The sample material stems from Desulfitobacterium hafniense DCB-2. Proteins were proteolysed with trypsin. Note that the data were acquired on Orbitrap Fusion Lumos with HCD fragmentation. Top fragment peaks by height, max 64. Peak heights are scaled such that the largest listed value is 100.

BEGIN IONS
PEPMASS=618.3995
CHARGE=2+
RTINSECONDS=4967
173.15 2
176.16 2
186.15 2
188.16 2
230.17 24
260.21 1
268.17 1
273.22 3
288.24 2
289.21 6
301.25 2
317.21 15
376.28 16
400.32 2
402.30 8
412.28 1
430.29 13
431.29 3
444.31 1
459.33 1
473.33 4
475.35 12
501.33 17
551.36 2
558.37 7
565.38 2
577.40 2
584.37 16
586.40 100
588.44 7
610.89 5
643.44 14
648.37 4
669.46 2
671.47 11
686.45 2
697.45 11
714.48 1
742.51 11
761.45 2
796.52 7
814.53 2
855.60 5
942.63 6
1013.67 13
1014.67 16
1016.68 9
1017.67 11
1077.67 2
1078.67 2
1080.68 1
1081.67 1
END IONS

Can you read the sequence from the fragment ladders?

The 2+ precursor at m/z 618.3995 corresponds to a neutral mass of 1234.784 Da.

From the C-terminus, the y series, with water plus one proton (19.018) as its origin:
y1 376.28: +357.26 = K(+229.16)
y2 475.35: +99.07 = V
y3 588.44: +113.09 = L/I
From the final y ion to the full peptide (MH+): 647.35 = an unassigned stretch

b series, N-terminal residue first, counted from a proton (1.007):
b1 317.21: +316.20 = S with the terminal +229.16
b2 430.29: +113.08 = L/I
b3 501.33: +71.04 = A
b4 648.37: +147.04 = M(+15.99)
b5 761.45: +113.08 = L/I
The last b ion falls 456.33 short of MH+ minus water, which corresponds to perhaps K(+229.16) + V (order unknown)

The match is [+229.1629]-SLAM[+15.9949]IVK[+229.1629] (calculated mass 1234.772 Da). Caveat: nothing in these steps tells L from I.

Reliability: 99%
Marked peaks:
m/z 376.28: y1
m/z 475.35: y2
m/z 588.44: y3
m/z 317.21: b1
m/z 430.29: b2
m/z 501.33: b3
m/z 648.37: b4
m/z 761.45: b5
m/z 671.47: y4-CH4SO
m/z 742.51: y5-CH4SO
m/z 855.60: y6-CH4SO
m/z 412.28: b2-H2O
m/z 584.37: b4-CH4SO
m/z 697.45: b5-CH4SO
m/z 796.52: b6-CH4SO
m/z 289.21: a1
m/z 402.30: a2
m/z 473.33: a3
m/z 586.40: precursor-CH4SO 2+
m/z 230.17: cleaved tag